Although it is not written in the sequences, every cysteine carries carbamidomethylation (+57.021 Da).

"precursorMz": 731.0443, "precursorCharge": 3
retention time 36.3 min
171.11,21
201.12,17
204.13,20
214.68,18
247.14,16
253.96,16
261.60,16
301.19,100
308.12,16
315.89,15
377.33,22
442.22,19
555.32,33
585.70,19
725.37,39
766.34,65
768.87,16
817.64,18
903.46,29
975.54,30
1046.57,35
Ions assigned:
201.12	internal SL
204.13	y2
301.19	y3
442.22	b4
555.32	b5
725.37	parent-NH3(3+)
903.46	b8
Ranking:
1. [Delta:H(2)C(2)]-KAESLYNALDESVKNTTPGK, probability 35%
Measured neutral mass: 2190.111 Da

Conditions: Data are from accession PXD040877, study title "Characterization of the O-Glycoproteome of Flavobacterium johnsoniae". Sample from Flavobacterium johnsoniae UW101. Sample conditions: strain: UW101; extract: SDS-PAGE gel bands, trypsin digest. Protein digestion was performed with trypsin. The data come from Orbitrap Fusion Lumos.